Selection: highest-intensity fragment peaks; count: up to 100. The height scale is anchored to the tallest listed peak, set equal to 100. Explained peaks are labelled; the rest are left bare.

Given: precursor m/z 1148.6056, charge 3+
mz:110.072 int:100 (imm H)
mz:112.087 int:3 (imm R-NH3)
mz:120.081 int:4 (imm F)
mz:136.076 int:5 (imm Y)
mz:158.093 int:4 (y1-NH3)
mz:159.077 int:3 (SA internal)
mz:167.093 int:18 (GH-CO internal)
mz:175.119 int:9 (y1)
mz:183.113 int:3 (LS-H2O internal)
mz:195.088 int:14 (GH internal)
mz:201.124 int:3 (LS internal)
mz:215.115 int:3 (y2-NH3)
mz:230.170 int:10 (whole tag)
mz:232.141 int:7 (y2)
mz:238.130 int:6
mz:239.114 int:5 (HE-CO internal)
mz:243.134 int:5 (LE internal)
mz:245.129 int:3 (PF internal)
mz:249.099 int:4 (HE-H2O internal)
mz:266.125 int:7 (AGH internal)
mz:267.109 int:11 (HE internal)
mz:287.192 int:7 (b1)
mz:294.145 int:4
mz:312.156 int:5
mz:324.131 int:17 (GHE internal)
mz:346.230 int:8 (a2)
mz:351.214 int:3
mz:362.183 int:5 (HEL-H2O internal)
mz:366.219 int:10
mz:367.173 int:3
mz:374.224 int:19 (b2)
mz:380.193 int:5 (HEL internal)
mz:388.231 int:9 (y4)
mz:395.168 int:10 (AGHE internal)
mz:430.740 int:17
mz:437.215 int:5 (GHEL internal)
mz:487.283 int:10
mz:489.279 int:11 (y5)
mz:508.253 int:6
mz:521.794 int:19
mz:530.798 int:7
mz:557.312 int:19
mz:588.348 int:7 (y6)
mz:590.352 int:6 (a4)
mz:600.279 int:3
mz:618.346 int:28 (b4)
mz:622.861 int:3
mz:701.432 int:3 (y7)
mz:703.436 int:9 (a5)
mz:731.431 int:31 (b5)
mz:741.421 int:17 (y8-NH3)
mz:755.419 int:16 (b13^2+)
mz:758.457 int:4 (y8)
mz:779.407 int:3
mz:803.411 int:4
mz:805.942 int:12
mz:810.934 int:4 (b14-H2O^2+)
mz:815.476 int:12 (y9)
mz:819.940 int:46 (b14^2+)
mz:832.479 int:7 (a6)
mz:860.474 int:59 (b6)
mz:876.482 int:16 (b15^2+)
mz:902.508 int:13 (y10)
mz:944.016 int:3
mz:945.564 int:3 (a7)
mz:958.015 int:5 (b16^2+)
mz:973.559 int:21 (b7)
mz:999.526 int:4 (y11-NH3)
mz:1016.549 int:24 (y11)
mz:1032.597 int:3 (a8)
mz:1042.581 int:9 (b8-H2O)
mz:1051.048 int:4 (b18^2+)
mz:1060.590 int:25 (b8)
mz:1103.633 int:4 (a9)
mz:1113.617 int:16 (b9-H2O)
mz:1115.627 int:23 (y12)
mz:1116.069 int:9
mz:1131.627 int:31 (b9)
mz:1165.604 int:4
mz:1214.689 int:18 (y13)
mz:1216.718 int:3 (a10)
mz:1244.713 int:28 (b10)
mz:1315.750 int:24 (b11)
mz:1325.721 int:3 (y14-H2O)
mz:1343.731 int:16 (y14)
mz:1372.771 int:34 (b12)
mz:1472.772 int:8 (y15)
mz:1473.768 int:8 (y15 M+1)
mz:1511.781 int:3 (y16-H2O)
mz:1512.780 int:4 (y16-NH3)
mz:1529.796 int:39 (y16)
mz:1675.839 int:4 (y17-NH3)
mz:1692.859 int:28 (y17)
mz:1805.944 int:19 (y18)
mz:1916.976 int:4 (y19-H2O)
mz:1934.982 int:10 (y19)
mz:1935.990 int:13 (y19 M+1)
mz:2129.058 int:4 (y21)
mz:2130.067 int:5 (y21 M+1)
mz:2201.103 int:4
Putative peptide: [TMT6plex]-GSPFLELSALAGHELYGEEVVNSGGIVTGVGR (99%)
Mods: a TMT 6/10/11-plex tag on the N-terminus; Elemental formula: C150[13C]4H244N39[15N]O49; Theoretical neutral mass: 3442.7935 Da; Matched intensity: 87%; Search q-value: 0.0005; Source protein: Probable methylcrotonoyl-CoA carboxylase beta chain, mitochondrial (Mccc2, Q9V9A7); Location: 93-124; Order not shown by the fragments: P3-F4, G29-V30

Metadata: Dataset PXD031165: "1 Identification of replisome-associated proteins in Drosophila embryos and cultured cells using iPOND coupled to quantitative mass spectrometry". The analysed material came from Drosophila melanogaster. EdU pulse (about 10 min) or thymidine chase (30 min), formaldehyde fixation, click biotinylation, streptavidin capture; trypsin digestion, TMT10plex labelling, MudPIT LC-MS/MS on Exploris 480 (embryos) or Q Exactive HF (S2 cells), Proteome Discoverer search results. Experimental condition: extract: iPOND streptavidin pull-down of EdU-labelled nascent chromatin; multiplexed conditions: EdU pulse and thymidine chase replicates. The digestion used trypsin. Fragmentation was done with HCD.